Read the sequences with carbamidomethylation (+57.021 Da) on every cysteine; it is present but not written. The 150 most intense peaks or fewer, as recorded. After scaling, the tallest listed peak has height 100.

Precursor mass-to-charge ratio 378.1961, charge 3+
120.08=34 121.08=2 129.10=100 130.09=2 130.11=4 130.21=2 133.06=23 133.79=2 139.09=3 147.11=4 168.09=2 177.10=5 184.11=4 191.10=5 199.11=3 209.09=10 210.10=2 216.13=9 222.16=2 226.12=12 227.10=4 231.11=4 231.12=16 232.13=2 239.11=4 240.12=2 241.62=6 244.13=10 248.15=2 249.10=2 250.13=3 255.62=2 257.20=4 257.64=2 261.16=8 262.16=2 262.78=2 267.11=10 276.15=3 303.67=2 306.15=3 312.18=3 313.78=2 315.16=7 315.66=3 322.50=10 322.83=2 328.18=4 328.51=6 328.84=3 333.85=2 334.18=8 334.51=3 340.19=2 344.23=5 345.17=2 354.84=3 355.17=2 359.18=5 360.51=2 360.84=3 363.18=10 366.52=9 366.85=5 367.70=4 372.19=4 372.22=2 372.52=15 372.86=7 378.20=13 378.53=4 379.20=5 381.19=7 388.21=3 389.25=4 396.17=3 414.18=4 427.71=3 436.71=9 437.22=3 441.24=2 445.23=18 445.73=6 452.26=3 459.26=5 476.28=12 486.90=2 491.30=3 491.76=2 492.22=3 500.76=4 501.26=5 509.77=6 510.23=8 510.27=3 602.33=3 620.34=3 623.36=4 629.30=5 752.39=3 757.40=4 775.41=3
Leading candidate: DKHEFSKKN, probability 99%
Modifications: none
Formula: C49H77N15O16
Monoisotopic mass: 1131.5673 Da
Error: -0.7 ppm
Cleavages seen: 7 of 8
Source protein: Uncharacterized protein LOC113494674 (LOC113494674, A0A7E5VKN5)
Species: Trichoplusia ni
Observed mass: 1131.566 Da
Residues whose order the peaks leave open: D1-K2
Marked peaks: F immonium (120.08); y1 (133.06); y7++ (445.23); p-NH3+++ (372.52); p+++ (378.20); b2-H2O (226.12); y4 (476.28); b3-H2O (363.18); b2 (244.13); HE internal (267.11); b7++ (436.71); a2 (216.13); b4 (510.23); y2 (261.16); b3 (381.19); p-NH3+++ M+1 (372.86); y7++ M+1 (445.73); y4-NH3 (459.26); b3++ (191.10); SKK internal (344.23); y6-H2O++ (367.70); HEF internal (414.18); b2-NH3 (227.10); b8++ (500.76); y5 (623.36); p+++ M+1 (378.53); KK internal (257.20); y3 (389.25); HE-CO internal (239.11); p-H2O+++ (372.19); HEF-H2O internal (396.17); y5++ (312.18); b7-H2O++ (427.71); b7++ M+1 (437.22); FSKK internal (491.30); y6 (752.39); b4-H2O (492.22); y3-NH3 (372.22); y2 M+1 (262.16); b4++ (255.62); HE-H2O internal (249.10); F immonium M+1 (121.08); b8-H2O++ (491.76); y5-NH3++ (303.67)

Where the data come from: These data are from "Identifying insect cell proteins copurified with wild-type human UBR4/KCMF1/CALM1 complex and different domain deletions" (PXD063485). Biological source: Trichoplusia ni. The sample: strain: High Five cells; material: purified recombinant human UBR4/KCMF1/CALM1 complex with copurified insect proteins; extract: HisTrap affinity and size-exclusion purification. Proteins were proteolysed with Asp-N. The spectra come from Orbitrap Exploris 480, and fragmentation was by HCD.